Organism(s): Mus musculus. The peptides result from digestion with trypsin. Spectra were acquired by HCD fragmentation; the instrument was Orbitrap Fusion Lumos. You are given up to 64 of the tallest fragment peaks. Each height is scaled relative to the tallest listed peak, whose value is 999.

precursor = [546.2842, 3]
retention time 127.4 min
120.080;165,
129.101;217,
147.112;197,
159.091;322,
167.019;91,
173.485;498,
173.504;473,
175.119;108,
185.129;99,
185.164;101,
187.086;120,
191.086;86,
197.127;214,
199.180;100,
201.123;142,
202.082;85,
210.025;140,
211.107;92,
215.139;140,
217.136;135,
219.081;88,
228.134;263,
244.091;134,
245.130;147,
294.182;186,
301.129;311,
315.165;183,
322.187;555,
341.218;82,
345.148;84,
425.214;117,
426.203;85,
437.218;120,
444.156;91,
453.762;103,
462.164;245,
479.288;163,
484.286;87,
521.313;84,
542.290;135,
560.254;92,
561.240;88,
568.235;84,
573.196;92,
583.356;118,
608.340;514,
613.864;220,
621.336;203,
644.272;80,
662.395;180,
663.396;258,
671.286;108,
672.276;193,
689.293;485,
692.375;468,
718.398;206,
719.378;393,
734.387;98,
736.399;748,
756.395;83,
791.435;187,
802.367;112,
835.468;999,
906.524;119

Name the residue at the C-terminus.
K, lysine.

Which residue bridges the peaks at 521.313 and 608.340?
gap=87.027; residue=serine (S); residue mass=87.032

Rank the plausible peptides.
#1 VQSMNEIVQSNLFK | very strong

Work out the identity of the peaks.
* 147.112 = y1
* 294.182 = y2
* 521.313 = y4
* 608.340 = y5
* 736.399 = y6
* 835.468 = y7
* 228.134 = b2
* 315.165 = b3
* 560.254 = b5
* 689.293 = b6
* 802.367 = b7
* 129.101 = y1-H2O
* 718.398 = y6-H2O
* 719.378 = y6-NH3
* 211.107 = b2-NH3
* 671.286 = b6-H2O
* 672.276 = b6-NH3
* 341.218 = internal-IVQ
* 462.164 = internal-SMNE
* 120.080 = Imm-F